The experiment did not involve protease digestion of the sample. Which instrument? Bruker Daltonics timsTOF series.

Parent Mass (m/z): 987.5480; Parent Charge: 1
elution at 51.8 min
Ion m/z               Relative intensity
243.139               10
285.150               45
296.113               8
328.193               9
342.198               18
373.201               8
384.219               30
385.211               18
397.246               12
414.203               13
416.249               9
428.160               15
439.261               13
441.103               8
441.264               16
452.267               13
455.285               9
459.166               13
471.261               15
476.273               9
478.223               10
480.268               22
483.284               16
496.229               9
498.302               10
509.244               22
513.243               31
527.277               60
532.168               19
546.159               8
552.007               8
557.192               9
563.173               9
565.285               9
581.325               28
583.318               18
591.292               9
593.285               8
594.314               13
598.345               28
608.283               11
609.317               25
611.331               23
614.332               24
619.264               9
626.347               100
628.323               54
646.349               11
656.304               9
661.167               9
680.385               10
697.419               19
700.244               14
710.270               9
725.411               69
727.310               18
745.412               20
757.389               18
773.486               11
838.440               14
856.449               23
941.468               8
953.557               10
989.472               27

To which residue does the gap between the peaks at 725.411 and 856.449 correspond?
Delta = 131.038; match: methionine (M) (residue mass 131.040).

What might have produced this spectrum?
LEVGQVVML
Certainty: very high, 99%

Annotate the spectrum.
{"285.15": "internal VGQ", "342.20": "b3", "384.22": "internal VGQV", "527.28": "b5", "598.35": "a6", "609.32": "b6-NH3", "626.35": "b6", "646.35": "y6", "697.42": "a7", "725.41": "b7", "745.41": "y7", "838.44": "b8-H2O", "856.45": "b8"}

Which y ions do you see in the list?
y6 and y7.

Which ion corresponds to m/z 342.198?
The peak at m/z 342.198 is assigned to b3, which represents the first 3 residues (LEV), charge 1+.